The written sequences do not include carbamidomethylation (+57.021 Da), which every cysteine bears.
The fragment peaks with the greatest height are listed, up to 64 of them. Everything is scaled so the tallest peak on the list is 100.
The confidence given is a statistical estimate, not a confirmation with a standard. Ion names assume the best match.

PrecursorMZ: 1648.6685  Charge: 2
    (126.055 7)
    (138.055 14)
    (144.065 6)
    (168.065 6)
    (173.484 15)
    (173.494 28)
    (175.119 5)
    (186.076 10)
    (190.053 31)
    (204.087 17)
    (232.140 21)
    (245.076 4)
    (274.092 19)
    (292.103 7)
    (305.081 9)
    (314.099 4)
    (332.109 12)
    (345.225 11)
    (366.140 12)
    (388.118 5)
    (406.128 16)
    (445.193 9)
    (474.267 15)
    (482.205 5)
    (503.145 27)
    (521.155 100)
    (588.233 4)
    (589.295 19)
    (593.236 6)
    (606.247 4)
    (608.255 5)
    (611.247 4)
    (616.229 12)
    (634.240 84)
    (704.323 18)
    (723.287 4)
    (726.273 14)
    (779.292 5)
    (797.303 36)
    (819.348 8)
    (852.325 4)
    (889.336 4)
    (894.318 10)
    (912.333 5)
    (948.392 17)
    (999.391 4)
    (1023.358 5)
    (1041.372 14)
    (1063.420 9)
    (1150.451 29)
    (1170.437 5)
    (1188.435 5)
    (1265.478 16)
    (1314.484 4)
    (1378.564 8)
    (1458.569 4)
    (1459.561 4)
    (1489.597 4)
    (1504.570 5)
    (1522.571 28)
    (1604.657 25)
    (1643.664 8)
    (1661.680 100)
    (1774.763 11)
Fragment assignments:
y(1)	175.119
b(1)	190.053
y(2)	232.140
DE internal	245.076
b(2)	305.081
DTD-H2O internal	314.099
DTD internal	332.109
y(3)	345.225
b(3)-H2O	388.118
b(3)	406.128
DTDL internal	445.193
y(4)	474.267
FGNY internal	482.205
b(4)-H2O	503.145
b(4)	521.155
y(5)	589.295
a(5)	606.247
b(5)-H2O	616.229
b(5)	634.240
y(6)	704.323
b(6)-H2O	779.292
b(6)	797.303
y(7)	819.348
b(7)-H2O	894.318
b(7)	912.333
y(8)	948.392
b(8)-H2O	1023.358
b(8)	1041.372
y(9)	1063.420
y(10)	1150.451
b(9)-H2O	1170.437
b(9)	1188.435
y(11)	1265.478
y(12)	1378.564
b(12)-CH4SO	1458.569
b(12)-CH4SO+i	1459.561
y(13)-H2O	1489.597
b(12)-H2O	1504.570
b(12)	1522.571
y(14)	1604.657
y(15)-H2O	1643.664
y(15)	1661.680
y(16)	1774.763
Interpretation: [Acetyl]-M[Oxidation]DTDLYDEFGNYIGPELDSDEDDDELGR
Conf.: 99%
Other candidates: nothing close
PTMs: acetylation on the N-terminus and oxidation on M1
Chemical formula: C138H198N32O60S
Monoisotopic mass: 3295.3147 Da
Precursor mass error: +2.4 ppm
Explained intensity: 80%
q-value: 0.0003
Protein's organism: Homo sapiens
Measured neutral mass: 3295.322 Da
Residues the ladder does not order: G10-Y12, P15-E16

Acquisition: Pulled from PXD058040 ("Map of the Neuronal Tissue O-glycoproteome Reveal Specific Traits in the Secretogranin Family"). The sample was taken from Homo sapiens. Conditions of this sample: strain: SH-SY5Y; material: conditioned culture medium (secretome); genotype: wild type; medium: serum-free RPMI. Proteolytic enzyme: trypsin. Tandem mass spectra were obtained on Orbitrap Fusion by means of HCD fragmentation.